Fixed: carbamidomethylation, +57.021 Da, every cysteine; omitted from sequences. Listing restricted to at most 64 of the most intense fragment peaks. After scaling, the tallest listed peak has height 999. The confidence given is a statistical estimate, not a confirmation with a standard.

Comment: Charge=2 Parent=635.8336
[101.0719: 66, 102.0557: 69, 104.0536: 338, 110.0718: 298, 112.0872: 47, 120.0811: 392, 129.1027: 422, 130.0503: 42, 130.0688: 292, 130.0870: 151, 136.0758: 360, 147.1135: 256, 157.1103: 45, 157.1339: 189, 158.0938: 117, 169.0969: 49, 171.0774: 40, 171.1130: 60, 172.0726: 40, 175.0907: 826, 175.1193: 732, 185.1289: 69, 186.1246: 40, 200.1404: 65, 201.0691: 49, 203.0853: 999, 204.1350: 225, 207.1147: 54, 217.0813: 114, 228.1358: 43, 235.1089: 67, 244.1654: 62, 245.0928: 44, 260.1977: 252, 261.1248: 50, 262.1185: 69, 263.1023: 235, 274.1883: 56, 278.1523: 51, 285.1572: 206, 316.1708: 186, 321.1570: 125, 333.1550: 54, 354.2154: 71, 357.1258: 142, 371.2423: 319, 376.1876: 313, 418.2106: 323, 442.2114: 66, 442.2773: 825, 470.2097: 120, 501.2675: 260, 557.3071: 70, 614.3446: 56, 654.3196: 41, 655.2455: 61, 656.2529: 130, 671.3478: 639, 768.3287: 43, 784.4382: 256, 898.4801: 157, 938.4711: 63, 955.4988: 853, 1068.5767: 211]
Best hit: MAIGNINDAPVR (confidence 0.99)
PTMs: none
Elemental formula: C53H91N17O17S
Calculated monoisotopic mass: 1269.6500 Da
Error: +2.1 ppm
Intensity explained: 59%
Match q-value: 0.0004
From protein: Vacuolar protein sorting-associated protein (SMACR_09548, A0A8S8ZY54)
Position in protein: 2783-2794
Organism: Sordaria macrospora
Measured neutral mass: 1269.653 Da
Annotated peaks:
[101.0719: 66 "unassigned", 102.0557: 69 "unassigned", 104.0536: 338 "imm M", 110.0718: 298 "unassigned", 112.0872: 47 "imm R-NH3", 120.0811: 392 "unassigned", 129.1027: 422 "unassigned", 130.0503: 42 "unassigned", 130.0688: 292 "unassigned", 130.0870: 151 "unassigned", 136.0758: 360 "unassigned", 147.1135: 256 "unassigned", 157.1103: 45 "y1-H2O", 157.1339: 189 "internal AI-CO", 158.0938: 117 "y1-NH3", 169.0969: 49 "internal AP", 171.0774: 40 "unassigned", 171.1130: 60 "internal IG", 172.0726: 40 "internal GN", 175.0907: 826 "a2", 175.1193: 732 "y1", 185.1289: 69 "internal AI", 186.1246: 40 "unassigned", 200.1404: 65 "internal NI-CO", 201.0691: 49 "unassigned", 203.0853: 999 "b2", 204.1350: 225 "unassigned", 207.1147: 54 "unassigned", 217.0813: 114 "unassigned", 228.1358: 43 "internal NI", 235.1089: 67 "unassigned", 244.1654: 62 "unassigned", 245.0928: 44 "unassigned", 260.1977: 252 "unassigned", 261.1248: 50 "unassigned", 262.1185: 69 "unassigned", 263.1023: 235 "unassigned", 274.1883: 56 "y2", 278.1523: 51 "unassigned", 285.1572: 206 "internal IGN", 316.1708: 186 "b3", 321.1570: 125 "unassigned", 333.1550: 54 "unassigned", 354.2154: 71 "y3-NH3", 357.1258: 142 "unassigned", 371.2423: 319 "y3", 376.1876: 313 "unassigned", 418.2106: 323 "unassigned", 442.2114: 66 "unassigned", 442.2773: 825 "y4", 470.2097: 120 "b5-NH3", 501.2675: 260 "unassigned", 557.3071: 70 "y5", 614.3446: 56 "unassigned", 654.3196: 41 "y6-NH3", 655.2455: 61 "unassigned", 656.2529: 130 "unassigned", 671.3478: 639 "y6", 768.3287: 43 "unassigned", 784.4382: 256 "y7", 898.4801: 157 "y8", 938.4711: 63 "y9-NH3", 955.4988: 853 "y9", 1068.5767: 211 "y10"]

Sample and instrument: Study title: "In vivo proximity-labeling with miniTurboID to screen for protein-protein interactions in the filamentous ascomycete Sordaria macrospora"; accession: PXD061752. Organism: Sordaria macrospora. Sample details: material: mycelium, biotin affinity-enriched proteins; medium: Biomalt maize medium. The enzyme used for digestion was trypsin. Which instrument? Q Exactive HF. These are deconvoluted peaks, so an ion of higher charge, the precursor included, can appear at its 1+ m/z.